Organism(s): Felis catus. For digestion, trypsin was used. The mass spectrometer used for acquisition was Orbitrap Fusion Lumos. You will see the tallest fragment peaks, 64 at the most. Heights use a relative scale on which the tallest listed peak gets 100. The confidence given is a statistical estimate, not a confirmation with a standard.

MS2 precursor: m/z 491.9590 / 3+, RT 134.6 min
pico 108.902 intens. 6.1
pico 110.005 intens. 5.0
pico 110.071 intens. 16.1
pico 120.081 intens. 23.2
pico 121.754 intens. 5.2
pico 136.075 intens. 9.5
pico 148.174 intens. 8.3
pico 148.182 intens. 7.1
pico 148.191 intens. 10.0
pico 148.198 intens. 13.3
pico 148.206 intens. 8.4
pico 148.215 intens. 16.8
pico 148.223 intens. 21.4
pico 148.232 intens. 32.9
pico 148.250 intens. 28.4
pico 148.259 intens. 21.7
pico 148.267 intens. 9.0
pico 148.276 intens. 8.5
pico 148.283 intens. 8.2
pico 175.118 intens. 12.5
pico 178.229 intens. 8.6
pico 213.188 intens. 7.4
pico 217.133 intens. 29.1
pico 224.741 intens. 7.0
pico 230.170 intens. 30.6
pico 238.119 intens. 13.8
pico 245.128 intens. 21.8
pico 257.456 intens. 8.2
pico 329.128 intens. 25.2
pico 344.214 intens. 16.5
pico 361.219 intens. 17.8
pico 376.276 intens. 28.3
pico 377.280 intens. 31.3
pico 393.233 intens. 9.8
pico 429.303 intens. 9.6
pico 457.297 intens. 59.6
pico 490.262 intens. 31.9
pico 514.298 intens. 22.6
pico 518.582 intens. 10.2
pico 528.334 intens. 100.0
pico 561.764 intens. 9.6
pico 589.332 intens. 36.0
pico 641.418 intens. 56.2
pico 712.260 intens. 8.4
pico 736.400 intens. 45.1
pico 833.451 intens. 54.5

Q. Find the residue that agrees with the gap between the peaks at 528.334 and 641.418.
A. The match is leucine or isoleucine (L/I): gap 113.084, residue mass 113.084.

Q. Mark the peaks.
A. Imm-F 120.081 | y1+ 175.118 | tag ion 230.170 | y2-NH3+ 245.128 | b1+ 344.214 | y3+ 361.219 | a2+ 429.303 | b2+ 457.297 | y4+ 490.262 | b3+ 528.334 | y5+ 589.332 | b4+ 641.418 | y6+ 736.400 | y7+ 833.451

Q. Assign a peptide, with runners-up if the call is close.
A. [+229.1629]-NLALPFVEVSR
Assignment confidence: 99%
Other contenders: -

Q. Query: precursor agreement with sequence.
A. The deviation from the calculated m/z of 491.9591 is -0.2 ppm.

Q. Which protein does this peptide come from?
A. Indoleamine 2,3-dioxygenase 2 (IDO2, A0ABI7ZW71), residues 110 to 120.